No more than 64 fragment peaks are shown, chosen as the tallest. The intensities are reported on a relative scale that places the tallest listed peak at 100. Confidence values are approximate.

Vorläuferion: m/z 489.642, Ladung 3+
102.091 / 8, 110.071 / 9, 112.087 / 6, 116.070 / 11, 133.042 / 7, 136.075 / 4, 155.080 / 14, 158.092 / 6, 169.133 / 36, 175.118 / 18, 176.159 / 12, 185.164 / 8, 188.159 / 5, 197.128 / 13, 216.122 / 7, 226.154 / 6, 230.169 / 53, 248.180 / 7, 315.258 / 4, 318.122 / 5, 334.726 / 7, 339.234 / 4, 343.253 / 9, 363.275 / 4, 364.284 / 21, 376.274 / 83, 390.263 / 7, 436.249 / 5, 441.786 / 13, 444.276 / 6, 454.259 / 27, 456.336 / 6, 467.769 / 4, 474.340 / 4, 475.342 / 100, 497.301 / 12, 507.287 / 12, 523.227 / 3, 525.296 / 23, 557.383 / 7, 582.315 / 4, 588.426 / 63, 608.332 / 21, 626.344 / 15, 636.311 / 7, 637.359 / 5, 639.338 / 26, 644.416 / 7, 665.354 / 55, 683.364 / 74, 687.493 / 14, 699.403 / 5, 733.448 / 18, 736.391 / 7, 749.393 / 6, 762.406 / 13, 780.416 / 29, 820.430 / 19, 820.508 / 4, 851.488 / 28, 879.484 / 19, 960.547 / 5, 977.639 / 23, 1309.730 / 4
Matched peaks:
376.27 → y1
475.34 → y2
588.43 → y3
687.49 → y4
454.26 → b2
525.30 → b3
626.34 → b4
683.36 → b5
780.42 → b6
879.48 → b7
436.25 → b2-H2O
507.29 → b3-H2O
608.33 → b4-H2O
665.35 → b5-H2O
762.41 → b6-H2O
339.23 → a1
497.30 → a3
851.49 → a7
155.08 → internal-GP
169.13 → internal-PV-CO
197.13 → internal-PV
110.07 → imm(H)
230.17 → cleaved tag
Possible identities:
1) [TMT6plex]-HSATGPVIVK[TMT6plex] (confidence 99%)
Modified residues: a TMT 6/10/11-plex tag on the N-terminus and a TMT 6/10/11-plex tag on K10
Chemical formula: C61[13C]8H117N15[15N]2O17
Calculated monoisotopic mass: 1465.9022 Da
Bonds covered: 8 of 9
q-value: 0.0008
From protein: Ig-like domain-containing protein (NEMVEDRAFT_v1g239289, A7RM46)
Protein positions: 249-258
Species: Nematostella vectensis
Observed mass: 1465.904 Da
Order not shown by the fragments: H1-S2

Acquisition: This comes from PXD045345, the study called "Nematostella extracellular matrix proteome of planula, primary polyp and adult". Species: Nematostella vectensis. Conditions of this sample: material: decellularized mesoglea (extracellular matrix). Proteins were digested with trypsin. Measurements were performed with Q Exactive as the instrument.